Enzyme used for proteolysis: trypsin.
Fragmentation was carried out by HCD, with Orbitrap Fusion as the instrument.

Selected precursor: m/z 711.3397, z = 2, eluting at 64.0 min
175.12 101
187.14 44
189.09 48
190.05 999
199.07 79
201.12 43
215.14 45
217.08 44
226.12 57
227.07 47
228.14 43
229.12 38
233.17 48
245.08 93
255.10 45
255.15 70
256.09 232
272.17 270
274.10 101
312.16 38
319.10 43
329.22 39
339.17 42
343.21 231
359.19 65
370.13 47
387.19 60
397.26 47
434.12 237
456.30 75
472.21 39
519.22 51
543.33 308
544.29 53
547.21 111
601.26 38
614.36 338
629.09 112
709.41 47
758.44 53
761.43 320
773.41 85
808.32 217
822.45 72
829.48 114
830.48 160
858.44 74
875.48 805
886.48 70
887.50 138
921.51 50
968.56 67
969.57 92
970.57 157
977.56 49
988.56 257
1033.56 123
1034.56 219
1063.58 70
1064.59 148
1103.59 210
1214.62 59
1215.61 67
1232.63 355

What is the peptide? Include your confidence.
[Acetyl]-M[Oxidation]EDINFASLAPR
Confidence: confident, 99%

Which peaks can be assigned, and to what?
y1 175.12
y2 272.17
y3 343.21
y4 456.30
y5 543.33
y6 614.36
y7 761.43
y8 875.48
y9 988.56
y10 1103.59
y11 1232.63
b1 190.05
b2 319.10
b3 434.12
b4 547.21
b6 808.32
y2-NH3 255.15
y11-H2O 1214.62
y11-NH3 1215.61
b2-CH4SO 255.10
b3-CH4SO 370.13
a4 519.22
internal SL 201.12
internal ED-H2O 227.07
internal IN 228.14
internal DI 229.12
internal ED 245.08
internal EDIN 472.21
Probably mixed in: DTGIFLDLM[Oxidation]HLK, 2+, precursor 709.87. Ions: b2 217.08, b3 274.10, b4 387.19, y3 397.26, y4 544.29